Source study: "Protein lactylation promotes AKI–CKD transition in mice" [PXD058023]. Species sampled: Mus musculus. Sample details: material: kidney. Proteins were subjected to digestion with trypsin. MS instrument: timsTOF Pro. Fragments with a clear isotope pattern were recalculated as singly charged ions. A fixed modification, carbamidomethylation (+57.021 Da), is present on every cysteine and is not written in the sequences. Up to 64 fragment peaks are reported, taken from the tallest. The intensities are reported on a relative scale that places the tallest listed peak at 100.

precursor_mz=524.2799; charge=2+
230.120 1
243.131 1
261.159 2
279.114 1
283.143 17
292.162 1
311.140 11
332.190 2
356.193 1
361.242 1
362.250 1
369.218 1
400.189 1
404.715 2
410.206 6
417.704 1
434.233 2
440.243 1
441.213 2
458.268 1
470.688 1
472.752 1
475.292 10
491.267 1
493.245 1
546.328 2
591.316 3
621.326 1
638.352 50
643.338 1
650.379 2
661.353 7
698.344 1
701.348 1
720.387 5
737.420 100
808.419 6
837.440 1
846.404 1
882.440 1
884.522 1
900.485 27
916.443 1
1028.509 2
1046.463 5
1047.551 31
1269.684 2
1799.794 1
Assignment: FYVYNK[+86.0368]K
How sure: likely, 80%
Other possibilities: FYVYNKK[+86.0368] (unlikely, 10%)
The peaks do not settle the modification site.
Protein match: Serine beta-lactamase-like protein LACTB, mitochondrial (Lactb, Q9EP89); Protein positions: 378-384; Precursor neutral mass: 1046.545 Da
Peak labels under the best match:
361.242  y2
475.292  y3
638.352  y4
737.420  y5
369.218  y5^2+
900.485  y6
311.140  b2
410.206  b3
458.268  y3-17
621.326  y4-17
720.387  y5-17
283.143  a2
1047.551  parent
591.316  internal VYNK[+86.0368]